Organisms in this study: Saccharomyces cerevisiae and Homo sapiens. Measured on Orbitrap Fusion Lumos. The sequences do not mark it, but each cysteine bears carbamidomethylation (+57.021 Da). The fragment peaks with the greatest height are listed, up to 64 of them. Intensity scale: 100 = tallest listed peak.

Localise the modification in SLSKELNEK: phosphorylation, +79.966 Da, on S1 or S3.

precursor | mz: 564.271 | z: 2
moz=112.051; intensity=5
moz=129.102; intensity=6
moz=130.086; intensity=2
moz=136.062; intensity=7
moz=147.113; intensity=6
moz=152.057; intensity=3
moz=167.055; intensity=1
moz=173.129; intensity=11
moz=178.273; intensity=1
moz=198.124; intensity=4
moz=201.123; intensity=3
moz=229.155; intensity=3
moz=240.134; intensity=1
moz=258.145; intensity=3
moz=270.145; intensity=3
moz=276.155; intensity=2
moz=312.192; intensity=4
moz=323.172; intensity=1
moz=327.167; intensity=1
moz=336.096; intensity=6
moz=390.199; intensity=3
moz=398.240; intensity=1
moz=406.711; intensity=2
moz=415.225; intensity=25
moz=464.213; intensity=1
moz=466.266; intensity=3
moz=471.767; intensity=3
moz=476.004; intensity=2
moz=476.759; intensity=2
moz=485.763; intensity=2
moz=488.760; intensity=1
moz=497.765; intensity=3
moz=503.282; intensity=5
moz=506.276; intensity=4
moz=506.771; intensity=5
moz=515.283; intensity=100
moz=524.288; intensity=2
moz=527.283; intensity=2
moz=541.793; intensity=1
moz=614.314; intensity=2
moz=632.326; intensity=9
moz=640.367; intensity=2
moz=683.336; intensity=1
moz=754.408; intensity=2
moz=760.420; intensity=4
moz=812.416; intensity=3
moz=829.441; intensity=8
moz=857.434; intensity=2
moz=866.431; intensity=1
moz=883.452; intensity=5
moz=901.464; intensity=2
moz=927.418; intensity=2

Modification at S3 explains b2 at 201.123, y7++ at 464.213 and y7 at 927.418; modification at S1 does not. The residue carrying it is S3: SLS(+79.97)KELNEK.

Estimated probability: 99%
Fragment assignments:
m/z 129.10: y1-H2O
m/z 130.09: y1-NH3
m/z 147.11: y1
m/z 173.13: a2
m/z 201.12: b2
m/z 258.15: y2-H2O
m/z 270.15: b3-H3PO4
m/z 276.16: y2
m/z 390.20: y3
m/z 398.24: b4-H3PO4
m/z 415.23: y7-H3PO4++
m/z 464.21: y7++
m/z 471.77: y8-H3PO4++
m/z 503.28: y4
m/z 515.28: prec-H3PO4++
m/z 527.28: b5-H3PO4
m/z 614.31: y5-H2O
m/z 632.33: y5
m/z 640.37: b6-H3PO4
m/z 754.41: b7-H3PO4
m/z 760.42: y6
m/z 829.44: y7-H3PO4
m/z 883.45: b8-H3PO4
m/z 927.42: y7